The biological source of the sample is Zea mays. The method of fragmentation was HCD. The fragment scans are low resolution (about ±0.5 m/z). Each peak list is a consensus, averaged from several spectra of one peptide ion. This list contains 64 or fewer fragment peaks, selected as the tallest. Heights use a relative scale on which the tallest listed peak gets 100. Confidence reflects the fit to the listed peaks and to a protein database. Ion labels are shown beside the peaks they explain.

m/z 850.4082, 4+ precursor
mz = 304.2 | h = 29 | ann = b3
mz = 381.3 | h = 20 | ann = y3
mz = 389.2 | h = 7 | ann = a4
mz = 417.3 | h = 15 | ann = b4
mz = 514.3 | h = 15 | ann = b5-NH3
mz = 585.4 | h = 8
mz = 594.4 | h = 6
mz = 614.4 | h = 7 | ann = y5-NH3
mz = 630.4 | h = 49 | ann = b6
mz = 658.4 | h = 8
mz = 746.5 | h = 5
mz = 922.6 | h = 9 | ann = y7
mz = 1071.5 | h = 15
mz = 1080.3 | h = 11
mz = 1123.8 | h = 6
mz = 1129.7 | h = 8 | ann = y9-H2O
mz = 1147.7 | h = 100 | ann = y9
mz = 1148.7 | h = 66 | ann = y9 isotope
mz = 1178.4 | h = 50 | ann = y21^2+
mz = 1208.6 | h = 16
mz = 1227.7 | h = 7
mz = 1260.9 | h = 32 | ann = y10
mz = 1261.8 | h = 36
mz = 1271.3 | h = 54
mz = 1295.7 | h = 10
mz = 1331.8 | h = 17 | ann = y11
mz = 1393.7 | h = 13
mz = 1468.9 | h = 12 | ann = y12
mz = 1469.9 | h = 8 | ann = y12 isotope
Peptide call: SSEINVMVPSGGADGDWVEHALPQQYIHSFK
How sure: good
Other possibilities: none close
Modified residues: none
Elemental formula: C151H224N40O48S
Explained intensity: 70%
Residues whose order the peaks leave open: S1-E3, N5-V6, M7-S10, G11-E19, P23-Q24, Q25-H28, S29-K31